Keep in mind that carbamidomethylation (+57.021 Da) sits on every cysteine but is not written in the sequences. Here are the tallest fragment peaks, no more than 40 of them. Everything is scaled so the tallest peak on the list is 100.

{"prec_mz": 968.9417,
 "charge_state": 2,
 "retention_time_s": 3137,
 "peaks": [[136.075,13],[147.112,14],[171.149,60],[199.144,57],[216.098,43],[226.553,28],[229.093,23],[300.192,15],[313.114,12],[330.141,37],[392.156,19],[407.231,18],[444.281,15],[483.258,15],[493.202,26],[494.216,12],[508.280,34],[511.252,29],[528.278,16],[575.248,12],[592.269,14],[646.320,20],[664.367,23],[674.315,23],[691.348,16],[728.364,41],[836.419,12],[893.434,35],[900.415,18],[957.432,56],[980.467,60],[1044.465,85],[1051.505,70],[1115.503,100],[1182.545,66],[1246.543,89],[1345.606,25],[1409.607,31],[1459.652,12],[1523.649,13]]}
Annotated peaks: 147.112 is y1+ +K, 407.231 is y3+ +M(ox)L, 508.280 is y4+ +T, 728.364 is y6+ +GY, 900.415 is y8+ +GD, 957.432 is y9+ +G, 1044.465 is y10+ +S, 1115.503 is y11+ +A, 1246.543 is y12+ +M, 1409.607 is y13+ +Y, 1523.649 is y14+ +N, 199.144 is b2+ +VV, 300.192 is b3+ +T, 528.278 is b5+ +NN, 691.348 is b6+ +Y, 444.281 is y4-CH4SO+, 664.367 is y6-CH4SO+, 836.419 is y8-CH4SO+, 893.434 is y9-CH4SO+, 980.467 is y10-CH4SO+, 1051.505 is y11-CH4SO+, 1182.545 is y12-CH4SO+, 1345.606 is y13-CH4SO+, 1459.652 is y14-CH4SO+, 511.252 is b5-NH3+, 674.315 is b6-NH3+, 171.149 is a2+, 216.098 is int. TN, 229.093 is int. NN, 330.141 is int. TNN, 392.156 is int. NNY, 493.202 is int. TNNY, 136.075 is immonium Y
Peptide candidates:
- VVTNNYMASGGDGYTM(ox)LK | 99%
Mods: oxidation on M16
Precursor mass error: -0.9 ppm
Share of listed intensity explained: 91%
Source protein: 5'-nucleotidase/2',3'-cyclic phosphodiesterase-like hydrolase (Ferpe_0915, H9UBY3)
Location: 452-469
Residues the ladder does not order: G11-D12, G13-Y14, M16-L17

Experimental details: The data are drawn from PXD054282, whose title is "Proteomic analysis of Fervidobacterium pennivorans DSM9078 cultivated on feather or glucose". Organism of origin: Fervidobacterium pennivorans DSM 9078. Recorded for this sample: strain: DSM 9078; genome: CP003260. Proteolysis: trypsin. Spectra were acquired on Orbitrap Exploris 480.